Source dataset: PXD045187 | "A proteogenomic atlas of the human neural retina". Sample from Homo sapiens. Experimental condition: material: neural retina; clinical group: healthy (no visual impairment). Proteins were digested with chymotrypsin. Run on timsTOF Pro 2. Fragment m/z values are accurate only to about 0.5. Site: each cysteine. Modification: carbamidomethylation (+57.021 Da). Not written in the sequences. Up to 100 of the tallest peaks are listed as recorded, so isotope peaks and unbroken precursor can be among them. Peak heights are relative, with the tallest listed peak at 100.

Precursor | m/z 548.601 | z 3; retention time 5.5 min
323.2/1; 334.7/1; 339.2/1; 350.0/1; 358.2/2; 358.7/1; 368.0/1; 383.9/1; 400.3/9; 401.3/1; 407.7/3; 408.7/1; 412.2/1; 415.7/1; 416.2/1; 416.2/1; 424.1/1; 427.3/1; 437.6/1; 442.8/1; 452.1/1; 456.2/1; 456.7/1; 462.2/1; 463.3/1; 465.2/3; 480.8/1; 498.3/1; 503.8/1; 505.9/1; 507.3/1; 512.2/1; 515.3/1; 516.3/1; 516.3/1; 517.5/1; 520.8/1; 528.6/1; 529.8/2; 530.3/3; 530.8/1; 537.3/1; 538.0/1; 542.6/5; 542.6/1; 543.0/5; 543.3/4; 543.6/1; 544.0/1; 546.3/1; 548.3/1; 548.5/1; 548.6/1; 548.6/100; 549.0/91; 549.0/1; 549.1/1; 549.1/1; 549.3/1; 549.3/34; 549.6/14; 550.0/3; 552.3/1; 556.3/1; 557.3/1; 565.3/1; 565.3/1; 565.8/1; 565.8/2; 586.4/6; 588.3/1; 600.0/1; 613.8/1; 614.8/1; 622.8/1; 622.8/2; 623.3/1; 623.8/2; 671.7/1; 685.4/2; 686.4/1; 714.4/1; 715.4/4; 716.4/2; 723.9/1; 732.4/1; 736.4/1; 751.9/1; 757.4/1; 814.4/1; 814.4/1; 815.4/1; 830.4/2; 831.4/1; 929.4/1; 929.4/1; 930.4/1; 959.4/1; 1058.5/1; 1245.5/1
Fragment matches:
- y3, 400.3
- y4, 515.3
- y5, 586.4
- y6, 715.4
- y7, 830.4
- y8, 959.4
- b4, 427.3
- b5, 556.3
- b6, 685.4
- b7, 814.4
- b7++, 407.7
- b8, 929.4
- b8++, 465.2
- b9, 1058.5
- b9++, 529.8
- b10++, 565.3
- b11++, 622.8
- y4-NH3, 498.3
- b3-NH3, 339.2
- b8-H2O++, 456.2
- b9-H2O++, 520.8
- b11-H2O++, 613.8
- prec-H2O+++, 543.0
- y3 isotope, 401.3
- b6 isotope, 686.4
- y6 isotope, 716.4
- y7 isotope, 831.4
Possible sequences:
* KRAAEEEDEADPKR (near certain, 99%)
Modifications: none
Elemental formula: C66H110N22O27
Intensity explained: 15%
Cleavages seen: 8 of 13
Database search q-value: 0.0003
Protein: Parathymosin (PTMS, P20962)
Position in protein: 80-93
Specificity: one end was not made by the enzyme